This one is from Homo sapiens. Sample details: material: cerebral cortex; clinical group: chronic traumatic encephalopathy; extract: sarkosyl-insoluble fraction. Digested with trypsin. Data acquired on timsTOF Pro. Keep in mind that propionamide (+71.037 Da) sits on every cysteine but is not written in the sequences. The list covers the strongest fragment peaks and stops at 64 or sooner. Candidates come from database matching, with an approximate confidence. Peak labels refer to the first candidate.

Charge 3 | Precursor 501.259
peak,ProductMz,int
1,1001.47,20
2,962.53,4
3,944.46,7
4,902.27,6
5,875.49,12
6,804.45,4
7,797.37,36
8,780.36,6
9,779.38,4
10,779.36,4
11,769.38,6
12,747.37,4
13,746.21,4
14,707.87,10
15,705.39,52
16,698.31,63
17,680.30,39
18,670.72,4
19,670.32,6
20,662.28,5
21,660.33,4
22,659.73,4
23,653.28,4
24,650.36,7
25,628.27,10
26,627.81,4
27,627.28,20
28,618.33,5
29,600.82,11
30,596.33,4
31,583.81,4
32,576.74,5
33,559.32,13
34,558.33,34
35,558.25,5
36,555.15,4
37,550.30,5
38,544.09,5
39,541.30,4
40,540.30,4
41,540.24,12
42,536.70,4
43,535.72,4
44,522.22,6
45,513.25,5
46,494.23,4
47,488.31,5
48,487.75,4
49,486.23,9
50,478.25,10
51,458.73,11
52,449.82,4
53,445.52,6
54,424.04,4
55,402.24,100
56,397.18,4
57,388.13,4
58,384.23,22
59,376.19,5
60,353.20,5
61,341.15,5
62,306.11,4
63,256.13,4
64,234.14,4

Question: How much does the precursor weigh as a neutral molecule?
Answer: Computed: 1500.755 Da. Method: (m/z − 1.00728) × 3.

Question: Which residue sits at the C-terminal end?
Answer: Lysine (K).

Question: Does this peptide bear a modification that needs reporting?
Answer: Negative.

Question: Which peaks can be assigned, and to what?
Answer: 234.14 = y2 +SK; 402.24 = y4 +PA; 558.33 = y6 +GV; 705.39 = y7 +F; 353.20 = y7++; 804.45 = y8 +V; 875.49 = y9 +A; 962.53 = y10 +S; 550.30 = y11++ +H; 600.82 = y12++ +T; 650.36 = y13++ +V; 707.87 = y14++ +D; 540.24 = b5; 627.28 = b6 +S; 698.31 = b7 +A; 797.37 = b8 +V; 944.46 = b9 +F; 1001.47 = b10 +G; 384.23 = y4-H2O; 541.30 = y6-NH3; 522.22 = b5-H2O; 680.30 = b7-H2O; 779.36 = b8-H2O; 670.32 = a7; 769.38 = a8

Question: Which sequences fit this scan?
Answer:
1) SDVTHSAVFGVPASK - 0.99

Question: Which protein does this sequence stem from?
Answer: AP2-associated protein kinase 1 (AAK1, Q2M2I8), residues 637 to 651.

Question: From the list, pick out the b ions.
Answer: b5, b6, b7, b8, b9 and b10.